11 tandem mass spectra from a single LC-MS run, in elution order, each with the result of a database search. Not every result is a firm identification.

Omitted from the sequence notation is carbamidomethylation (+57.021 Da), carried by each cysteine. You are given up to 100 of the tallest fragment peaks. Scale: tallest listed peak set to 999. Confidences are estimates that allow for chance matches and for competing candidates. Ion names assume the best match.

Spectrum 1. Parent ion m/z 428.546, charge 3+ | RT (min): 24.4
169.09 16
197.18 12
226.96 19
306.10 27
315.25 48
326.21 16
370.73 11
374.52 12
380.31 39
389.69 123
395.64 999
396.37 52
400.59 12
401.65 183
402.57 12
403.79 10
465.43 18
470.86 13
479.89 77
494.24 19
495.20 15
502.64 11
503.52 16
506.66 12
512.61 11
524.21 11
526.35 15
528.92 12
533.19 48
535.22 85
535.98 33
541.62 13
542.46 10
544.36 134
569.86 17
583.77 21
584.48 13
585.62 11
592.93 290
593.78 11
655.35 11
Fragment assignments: none made
Assignment: unassigned

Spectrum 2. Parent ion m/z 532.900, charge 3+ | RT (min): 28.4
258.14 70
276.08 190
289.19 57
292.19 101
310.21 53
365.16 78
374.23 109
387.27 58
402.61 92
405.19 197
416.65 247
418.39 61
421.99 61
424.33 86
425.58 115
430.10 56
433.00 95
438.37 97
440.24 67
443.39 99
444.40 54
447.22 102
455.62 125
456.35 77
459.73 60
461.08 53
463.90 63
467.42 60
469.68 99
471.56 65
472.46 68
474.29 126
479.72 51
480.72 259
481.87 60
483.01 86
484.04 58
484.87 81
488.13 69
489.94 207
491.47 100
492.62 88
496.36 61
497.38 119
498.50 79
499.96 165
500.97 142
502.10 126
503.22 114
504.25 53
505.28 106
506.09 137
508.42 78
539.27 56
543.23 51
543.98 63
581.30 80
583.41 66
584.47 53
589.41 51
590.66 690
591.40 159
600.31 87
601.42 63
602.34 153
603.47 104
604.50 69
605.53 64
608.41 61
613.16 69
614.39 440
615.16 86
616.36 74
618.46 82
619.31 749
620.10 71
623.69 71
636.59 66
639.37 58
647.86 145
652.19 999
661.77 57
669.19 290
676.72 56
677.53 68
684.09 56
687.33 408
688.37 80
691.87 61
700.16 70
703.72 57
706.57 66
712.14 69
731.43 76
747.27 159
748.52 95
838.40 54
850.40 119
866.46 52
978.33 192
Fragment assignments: none made
Assignment: unassigned

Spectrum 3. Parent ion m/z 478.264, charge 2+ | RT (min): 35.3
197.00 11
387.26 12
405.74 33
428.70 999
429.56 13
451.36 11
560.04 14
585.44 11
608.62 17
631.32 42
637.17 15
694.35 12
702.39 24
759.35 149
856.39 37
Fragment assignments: {"387.26": "y3", "428.70": "y8 2+", "631.32": "y5", "702.39": "y6", "759.35": "y7", "856.39": "y8"}
Assignment: VPGAS[+27.9949]EVIR
Certainty: probable, 85%
Elemental formula: C41H70N12O14
Intensity explained: 90%
Bonds covered: 5 of 8
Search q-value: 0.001

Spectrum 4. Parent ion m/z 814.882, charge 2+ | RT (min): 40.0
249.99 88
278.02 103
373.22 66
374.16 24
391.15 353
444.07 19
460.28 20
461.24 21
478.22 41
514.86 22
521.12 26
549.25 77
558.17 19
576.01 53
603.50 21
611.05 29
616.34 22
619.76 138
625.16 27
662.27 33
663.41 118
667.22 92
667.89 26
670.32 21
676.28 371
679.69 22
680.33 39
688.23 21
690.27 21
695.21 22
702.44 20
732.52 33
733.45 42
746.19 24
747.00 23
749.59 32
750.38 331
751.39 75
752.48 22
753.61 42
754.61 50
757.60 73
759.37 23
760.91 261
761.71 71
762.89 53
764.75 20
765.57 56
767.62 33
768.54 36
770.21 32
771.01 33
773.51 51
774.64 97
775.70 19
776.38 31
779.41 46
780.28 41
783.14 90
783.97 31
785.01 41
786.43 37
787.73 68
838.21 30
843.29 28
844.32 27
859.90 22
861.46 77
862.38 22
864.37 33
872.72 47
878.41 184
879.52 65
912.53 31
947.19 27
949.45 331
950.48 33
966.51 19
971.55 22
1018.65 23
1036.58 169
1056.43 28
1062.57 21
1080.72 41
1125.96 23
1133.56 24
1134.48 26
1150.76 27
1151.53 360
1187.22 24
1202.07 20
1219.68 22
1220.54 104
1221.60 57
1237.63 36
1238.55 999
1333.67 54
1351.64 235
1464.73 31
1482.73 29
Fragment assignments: {"249.99": "a2", "278.02": "b2 or y2", "391.15": "b3 or y3", "460.28": "b4-H2O", "461.24": "b4-NH3", "478.22": "b4", "549.25": "y5", "619.76": "y12 2+", "662.27": "b6-H2O", "663.41": "y6", "667.22": "y13-H2O 2+", "676.28": "y13 2+", "680.33": "b6", "750.38": "y7", "878.41": "y8", "949.45": "y9", "950.48": "y9 isotope", "966.51": "b9", "1036.58": "y10", "1133.56": "y11-H2O", "1134.48": "y11-NH3", "1151.53": "y11", "1220.54": "b12-H2O or y12-H2O", "1238.55": "y12", "1351.64": "y13 or b13", "1482.73": "b14"}
Assignment: NYISN[+0.9840]SAQSNGTLMK
Certainty: secure, 99%
Elemental formula: C67H109N19O26S
Intensity explained: 60%
Bonds covered: 10 of 14
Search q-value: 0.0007

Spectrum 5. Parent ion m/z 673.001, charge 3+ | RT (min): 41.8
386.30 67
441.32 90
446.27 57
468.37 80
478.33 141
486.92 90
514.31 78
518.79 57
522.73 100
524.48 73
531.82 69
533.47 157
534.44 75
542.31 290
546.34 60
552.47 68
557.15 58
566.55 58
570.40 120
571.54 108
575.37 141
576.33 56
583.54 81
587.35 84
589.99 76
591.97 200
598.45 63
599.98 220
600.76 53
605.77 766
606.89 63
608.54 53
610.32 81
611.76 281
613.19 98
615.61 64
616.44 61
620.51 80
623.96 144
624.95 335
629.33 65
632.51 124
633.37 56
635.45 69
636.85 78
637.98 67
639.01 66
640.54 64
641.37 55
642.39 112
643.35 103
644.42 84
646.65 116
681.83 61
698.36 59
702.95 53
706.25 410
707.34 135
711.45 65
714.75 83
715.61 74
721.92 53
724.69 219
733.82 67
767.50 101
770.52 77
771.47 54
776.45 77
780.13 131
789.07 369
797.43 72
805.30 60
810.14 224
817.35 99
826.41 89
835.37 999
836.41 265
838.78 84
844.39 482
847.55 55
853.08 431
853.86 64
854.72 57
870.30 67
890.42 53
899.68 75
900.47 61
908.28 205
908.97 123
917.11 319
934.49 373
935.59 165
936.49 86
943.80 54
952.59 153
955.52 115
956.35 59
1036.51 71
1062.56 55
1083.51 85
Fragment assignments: {"441.32": "b4", "446.27": "y4", "478.33": "b8 2+", "533.47": "b9-H2O 2+", "542.31": "b9 2+ or a5", "570.40": "b5", "575.37": "y5", "576.33": "y5 isotope", "591.97": "b10 2+", "698.36": "b6", "706.25": "y6", "707.34": "y6 isotope", "724.69": "y12 2+", "789.07": "y13 2+", "817.35": "y7-H2O", "826.41": "b7", "835.37": "y7", "836.41": "y7 isotope", "853.08": "y14 2+", "917.11": "y15 2+", "934.49": "y8", "935.59": "y8 isotope", "952.59": "y16 2+", "955.52": "b8", "956.35": "b8 isotope", "1062.56": "y9", "1083.51": "b9"}
Assignment: LAQQEKQEQVEMES[+27.9949]LAK
Certainty: probable, 85%
Elemental formula: C84H141N23O32S
Intensity explained: 43%
Bonds covered: 13 of 16
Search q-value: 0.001

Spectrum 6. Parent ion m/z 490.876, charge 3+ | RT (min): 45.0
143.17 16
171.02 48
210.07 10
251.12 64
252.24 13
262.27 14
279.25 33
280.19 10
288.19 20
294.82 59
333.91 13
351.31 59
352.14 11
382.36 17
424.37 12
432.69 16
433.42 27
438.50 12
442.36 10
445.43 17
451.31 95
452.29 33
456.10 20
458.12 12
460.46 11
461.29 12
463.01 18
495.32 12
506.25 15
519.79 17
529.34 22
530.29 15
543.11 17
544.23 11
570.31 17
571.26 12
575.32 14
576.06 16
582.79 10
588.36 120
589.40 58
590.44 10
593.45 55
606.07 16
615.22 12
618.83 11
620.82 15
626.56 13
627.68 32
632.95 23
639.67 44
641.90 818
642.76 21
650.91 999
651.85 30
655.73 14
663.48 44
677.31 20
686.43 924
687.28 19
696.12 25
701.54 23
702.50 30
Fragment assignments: {"433.42": "b4", "641.90": "y10-H2O 2+", "650.91": "y10 2+", "686.43": "y11 2+"}
Assignment: VAS[+27.9949]FCDHMFNSK
Certainty: probable, 85%
Elemental formula: C63H91N17O20S2
Intensity explained: 65%
Bonds covered: 3 of 11
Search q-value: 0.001

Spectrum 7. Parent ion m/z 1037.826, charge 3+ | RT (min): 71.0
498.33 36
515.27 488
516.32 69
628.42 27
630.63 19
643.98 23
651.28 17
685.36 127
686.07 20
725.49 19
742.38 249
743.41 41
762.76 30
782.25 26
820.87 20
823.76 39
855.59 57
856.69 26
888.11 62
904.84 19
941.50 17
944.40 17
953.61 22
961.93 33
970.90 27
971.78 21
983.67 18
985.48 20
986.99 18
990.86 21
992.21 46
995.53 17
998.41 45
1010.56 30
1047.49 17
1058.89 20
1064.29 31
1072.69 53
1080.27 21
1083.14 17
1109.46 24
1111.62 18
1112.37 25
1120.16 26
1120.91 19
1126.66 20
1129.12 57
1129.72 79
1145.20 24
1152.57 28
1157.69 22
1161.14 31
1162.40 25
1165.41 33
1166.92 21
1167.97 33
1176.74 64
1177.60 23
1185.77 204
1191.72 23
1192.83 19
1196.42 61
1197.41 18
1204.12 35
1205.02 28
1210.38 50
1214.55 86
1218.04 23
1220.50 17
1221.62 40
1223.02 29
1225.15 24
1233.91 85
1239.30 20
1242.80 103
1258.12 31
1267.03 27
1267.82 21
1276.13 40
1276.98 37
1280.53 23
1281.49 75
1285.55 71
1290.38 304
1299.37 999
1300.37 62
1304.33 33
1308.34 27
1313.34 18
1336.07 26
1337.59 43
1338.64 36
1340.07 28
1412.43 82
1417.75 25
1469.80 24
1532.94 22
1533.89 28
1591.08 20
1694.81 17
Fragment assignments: {"515.27": "y4", "516.32": "y4 isotope", "628.42": "y5", "685.36": "y6", "742.38": "y7", "855.59": "y8", "856.69": "y8 isotope", "888.11": "b16 2+", "1129.12": "b20 2+", "1185.77": "b21 2+", "1214.55": "b22 2+", "1233.91": "b23-H2O 2+ or b23-NH3 2+", "1242.80": "b23 2+", "1280.53": "y11", "1290.38": "b24-H2O 2+", "1299.37": "b24 2+", "1337.59": "y12", "1412.43": "b26 2+", "1417.75": "b13", "1694.81": "y15"}
Assignment: RTPFTASGES[+27.9949]EILDLEGDM[+15.9949]YLGGLPENR
Certainty: uncertain, 50%
Other contenders: RTPFTAS[+27.9949]GESEILDLEGDM[+15.9949]YLGGLPENR, outside chance, 10%; RT[+27.9949]PFTASGESEILDLEGDM[+15.9949]YLGGLPENR, outside chance, 5%; RTPFT[+27.9949]ASGESEILDLEGDM[+15.9949]YLGGLPENR, outside chance, 5%
The fragments leave the site open.

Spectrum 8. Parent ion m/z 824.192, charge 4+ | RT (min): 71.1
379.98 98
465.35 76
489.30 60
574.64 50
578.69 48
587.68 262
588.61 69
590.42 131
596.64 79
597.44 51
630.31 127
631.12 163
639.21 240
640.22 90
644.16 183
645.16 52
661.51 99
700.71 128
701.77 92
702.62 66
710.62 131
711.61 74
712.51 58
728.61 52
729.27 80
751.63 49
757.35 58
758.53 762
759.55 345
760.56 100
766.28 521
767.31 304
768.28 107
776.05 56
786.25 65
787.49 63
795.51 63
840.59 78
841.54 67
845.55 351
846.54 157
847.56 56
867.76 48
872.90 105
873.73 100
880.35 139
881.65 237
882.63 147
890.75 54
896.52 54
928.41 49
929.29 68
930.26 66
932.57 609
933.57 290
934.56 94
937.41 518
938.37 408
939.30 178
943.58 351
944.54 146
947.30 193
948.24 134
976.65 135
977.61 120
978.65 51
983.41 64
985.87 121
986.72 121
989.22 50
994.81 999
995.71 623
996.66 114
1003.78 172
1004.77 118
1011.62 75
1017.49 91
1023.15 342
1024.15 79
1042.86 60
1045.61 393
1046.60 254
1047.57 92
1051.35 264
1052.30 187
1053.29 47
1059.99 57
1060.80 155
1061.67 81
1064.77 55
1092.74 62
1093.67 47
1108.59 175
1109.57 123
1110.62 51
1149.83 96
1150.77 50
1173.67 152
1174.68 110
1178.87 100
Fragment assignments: none made
Assignment: no peptide assigned

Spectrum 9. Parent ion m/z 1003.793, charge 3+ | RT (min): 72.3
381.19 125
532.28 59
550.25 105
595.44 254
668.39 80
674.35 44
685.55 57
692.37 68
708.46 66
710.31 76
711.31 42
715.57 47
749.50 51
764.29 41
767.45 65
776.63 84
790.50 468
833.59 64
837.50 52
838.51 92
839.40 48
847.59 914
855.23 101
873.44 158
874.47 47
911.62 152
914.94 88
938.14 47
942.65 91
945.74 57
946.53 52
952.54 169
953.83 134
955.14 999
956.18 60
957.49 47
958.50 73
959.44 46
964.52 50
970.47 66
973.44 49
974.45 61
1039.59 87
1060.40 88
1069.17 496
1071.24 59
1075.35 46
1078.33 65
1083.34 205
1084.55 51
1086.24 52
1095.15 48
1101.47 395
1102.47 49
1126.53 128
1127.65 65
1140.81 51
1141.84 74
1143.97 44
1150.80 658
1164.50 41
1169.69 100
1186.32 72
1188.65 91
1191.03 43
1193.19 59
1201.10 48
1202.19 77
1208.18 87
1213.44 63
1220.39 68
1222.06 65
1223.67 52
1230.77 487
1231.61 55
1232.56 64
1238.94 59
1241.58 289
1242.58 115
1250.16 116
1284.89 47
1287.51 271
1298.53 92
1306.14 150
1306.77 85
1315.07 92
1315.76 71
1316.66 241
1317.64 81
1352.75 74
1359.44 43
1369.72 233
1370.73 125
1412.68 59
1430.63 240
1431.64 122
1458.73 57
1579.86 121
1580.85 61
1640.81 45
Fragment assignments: {"381.19": "y3", "532.28": "b5-H2O", "550.25": "b5", "595.44": "y5", "692.37": "b6-H2O", "708.46": "y6", "710.31": "b6", "711.31": "b6 isotope", "790.50": "y14 2+", "837.50": "y7", "838.51": "y15-H2O 2+", "847.59": "y15 2+", "855.23": "b7-H2O", "873.44": "b7", "874.47": "b7 isotope", "911.62": "y16 2+", "942.65": "b16 2+", "952.54": "y8", "955.14": "y17 2+", "970.47": "b8-H2O", "1039.59": "y9", "1069.17": "y19 2+", "1083.34": "b9-H2O", "1101.47": "b9", "1102.47": "b9 isotope", "1126.53": "y10", "1127.65": "y10 isotope", "1150.80": "y20 2+", "1188.65": "b10", "1208.18": "b21 2+", "1223.67": "y11-H2O", "1230.77": "y21 2+", "1241.58": "y11", "1242.58": "y11 isotope", "1287.51": "y22 2+", "1298.53": "b11-H2O", "1306.14": "b23-H2O 2+", "1315.07": "b23 2+", "1316.66": "b11", "1317.64": "b11 isotope", "1369.72": "y12", "1370.73": "y12 isotope", "1412.68": "b12-H2O", "1430.63": "b12", "1431.64": "b12 isotope", "1579.86": "y14", "1580.85": "y14 isotope", "1640.81": "b14"}
Assignment: GSEYLCYDLSQNPIQS[+27.9949]SSDEITLSFK
Certainty: probable, 85%
Elemental formula: C130H197N31O49S
Intensity explained: 74%
Bonds covered: 17 of 25
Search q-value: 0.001

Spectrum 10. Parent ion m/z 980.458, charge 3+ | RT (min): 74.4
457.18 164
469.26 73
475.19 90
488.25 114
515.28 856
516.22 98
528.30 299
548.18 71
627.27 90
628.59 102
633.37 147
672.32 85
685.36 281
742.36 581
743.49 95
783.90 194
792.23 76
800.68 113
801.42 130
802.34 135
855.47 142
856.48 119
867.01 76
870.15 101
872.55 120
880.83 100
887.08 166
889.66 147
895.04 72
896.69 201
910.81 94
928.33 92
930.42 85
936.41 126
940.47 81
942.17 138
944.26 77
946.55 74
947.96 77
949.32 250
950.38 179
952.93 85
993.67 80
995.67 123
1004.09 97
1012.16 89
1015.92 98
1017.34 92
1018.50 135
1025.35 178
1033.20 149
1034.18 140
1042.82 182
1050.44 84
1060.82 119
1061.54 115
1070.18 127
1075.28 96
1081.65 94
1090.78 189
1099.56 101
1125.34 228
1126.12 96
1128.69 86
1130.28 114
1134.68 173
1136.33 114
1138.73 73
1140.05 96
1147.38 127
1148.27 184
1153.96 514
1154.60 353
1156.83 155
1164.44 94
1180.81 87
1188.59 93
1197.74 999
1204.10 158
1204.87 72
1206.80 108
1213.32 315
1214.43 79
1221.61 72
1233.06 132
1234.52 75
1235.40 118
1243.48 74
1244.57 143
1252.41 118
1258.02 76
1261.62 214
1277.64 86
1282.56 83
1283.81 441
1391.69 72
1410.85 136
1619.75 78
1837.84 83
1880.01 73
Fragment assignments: {"457.18": "b4-H2O", "475.19": "b4", "515.28": "y4", "516.22": "y4 isotope", "528.30": "b5-H2O", "633.37": "b6", "672.32": "b7-H2O", "685.36": "y6", "742.36": "y7", "743.49": "y7 isotope", "855.47": "y8", "887.08": "b17-H2O 2+", "896.69": "y16 2+", "1017.34": "b10-H2O or y18 2+", "1018.50": "y9", "1099.56": "b20 2+", "1153.96": "y21 2+", "1156.83": "b22 2+", "1197.74": "y22 2+", "1204.10": "b23-H2O 2+", "1213.32": "b23 2+", "1233.06": "y23 2+", "1243.48": "b12-H2O", "1261.62": "b12", "1283.81": "y24 2+"}
Assignment: [+27.9949]-TPFTASGESEILDLEGDMYLGGLPENR
Certainty: outside chance, 35%
Other contenders: T[+27.9949]PFTASGESEILDLEGDMYLGGLPENR, outside chance, 30%; TPFT[+27.9949]ASGESEILDLEGDMYLGGLPENR, outside chance, 25%
The fragments leave the site open.

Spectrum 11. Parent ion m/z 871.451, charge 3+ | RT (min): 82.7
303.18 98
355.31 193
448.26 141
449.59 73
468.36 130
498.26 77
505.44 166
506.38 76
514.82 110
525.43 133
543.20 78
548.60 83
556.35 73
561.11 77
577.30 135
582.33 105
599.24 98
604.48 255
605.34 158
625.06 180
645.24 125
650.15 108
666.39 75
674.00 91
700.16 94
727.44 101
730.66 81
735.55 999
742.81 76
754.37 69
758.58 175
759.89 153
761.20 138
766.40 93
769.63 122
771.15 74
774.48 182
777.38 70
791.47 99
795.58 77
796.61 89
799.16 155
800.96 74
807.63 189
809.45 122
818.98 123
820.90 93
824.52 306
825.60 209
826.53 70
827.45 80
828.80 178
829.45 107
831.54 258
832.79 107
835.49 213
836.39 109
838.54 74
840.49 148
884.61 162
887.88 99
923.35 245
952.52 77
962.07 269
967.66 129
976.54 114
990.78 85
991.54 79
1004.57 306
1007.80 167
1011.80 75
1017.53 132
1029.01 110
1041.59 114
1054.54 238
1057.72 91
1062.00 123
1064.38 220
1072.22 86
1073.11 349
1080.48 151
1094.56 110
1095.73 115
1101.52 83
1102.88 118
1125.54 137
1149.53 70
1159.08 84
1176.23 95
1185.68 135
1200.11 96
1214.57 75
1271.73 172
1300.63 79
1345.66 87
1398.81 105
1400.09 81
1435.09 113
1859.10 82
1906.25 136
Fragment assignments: {"355.31": "b4", "448.26": "y3", "468.36": "b5", "505.44": "y4", "506.38": "y4 isotope", "604.48": "y5", "625.06": "b12-H2O 2+", "666.39": "b7", "795.58": "b8", "824.52": "y7", "825.60": "y7 isotope", "923.35": "b17 2+", "1004.57": "b18 2+", "1054.54": "b19 2+", "1094.56": "b10", "1101.52": "y9", "1185.68": "y20 2+", "1214.57": "y10", "1345.66": "y11"}
Assignment: AGLILPTELWTAMLNYGYVGCIR via the M+1 peak
Certainty: outside chance, 30%
Other contenders: AGLILPTELWTAMLN[+0.9840]YGYVGCIR, outside chance, 10%

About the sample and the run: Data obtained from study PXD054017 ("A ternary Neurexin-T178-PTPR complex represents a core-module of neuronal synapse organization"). Organisms in this study: Mus musculus and Rattus norvegicus. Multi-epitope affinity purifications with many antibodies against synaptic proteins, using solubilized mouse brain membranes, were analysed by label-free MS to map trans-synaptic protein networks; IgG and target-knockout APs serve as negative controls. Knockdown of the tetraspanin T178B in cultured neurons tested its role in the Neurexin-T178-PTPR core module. enzyme=trypsin. MS2 resolution: low (0.5 m/z tolerance).